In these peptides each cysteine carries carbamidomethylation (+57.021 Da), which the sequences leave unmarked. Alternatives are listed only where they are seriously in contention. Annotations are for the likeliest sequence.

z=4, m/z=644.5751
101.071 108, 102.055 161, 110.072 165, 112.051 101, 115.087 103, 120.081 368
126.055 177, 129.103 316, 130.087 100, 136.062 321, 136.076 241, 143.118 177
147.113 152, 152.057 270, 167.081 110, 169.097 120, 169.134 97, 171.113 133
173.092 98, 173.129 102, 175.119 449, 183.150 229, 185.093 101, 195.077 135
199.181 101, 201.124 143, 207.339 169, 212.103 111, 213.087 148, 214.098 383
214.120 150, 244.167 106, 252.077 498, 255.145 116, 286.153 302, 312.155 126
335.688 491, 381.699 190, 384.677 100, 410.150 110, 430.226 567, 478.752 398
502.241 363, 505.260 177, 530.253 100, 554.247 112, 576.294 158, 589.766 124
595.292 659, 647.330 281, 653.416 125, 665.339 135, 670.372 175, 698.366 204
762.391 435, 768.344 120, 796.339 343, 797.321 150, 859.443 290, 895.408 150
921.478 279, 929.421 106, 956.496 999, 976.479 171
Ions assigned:
| m/z | ion |
|---|---|
| 175.119 | y1 +R |
| 665.339 | y6 |
| 762.391 | y7 +P |
| 381.699 | y7²⁺ |
| 859.443 | y8 +P |
| 430.226 | y8²⁺ |
| 956.496 | y9 +P |
| 478.752 | y9²⁺ |
| 796.339 | b6 |
| 895.408 | b7 +V |
| 647.330 | y6-H2O |
| 502.241 | b4-H3PO4 |
| 698.366 | b6-H3PO4 |
| 554.247 | b9-H2O²⁺ |
| 589.766 | b10-H2O²⁺ |
| 768.344 | a6 |
| 102.055 | imm E |
| 120.081 | imm F |
Peptide candidates: {"RFES[Phospho]PVVETAVNPLPPPSANAFR": 0.90}
Error: +3.1 ppm
Intensity explained: 40%
Bonds covered: 7 of 22
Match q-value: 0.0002
Protein match: Uncharacterized protein (NCU07238, Q7RWA8)
Protein's organism: Neurospora crassa
Stretches of unproven order: R1-V6, E8-L14, S18-F22

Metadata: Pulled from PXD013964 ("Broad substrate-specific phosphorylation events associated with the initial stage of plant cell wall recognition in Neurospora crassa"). Organism: Neurospora crassa. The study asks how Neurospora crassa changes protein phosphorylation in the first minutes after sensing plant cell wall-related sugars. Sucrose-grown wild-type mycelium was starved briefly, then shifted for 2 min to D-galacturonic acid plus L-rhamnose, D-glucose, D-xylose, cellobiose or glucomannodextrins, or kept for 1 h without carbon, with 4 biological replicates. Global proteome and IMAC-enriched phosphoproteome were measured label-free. Conditions of this sample: strain: FGSC 2489; genotype: wild type; medium: Vogel's salts, pre-grown on 2% sucrose; treatment: glucomannodextrins; dose: 2 mM; time: 2 minute; extract: IMAC phosphopeptide enrichment. Proteolysis: trypsin. Spectra from Q Exactive.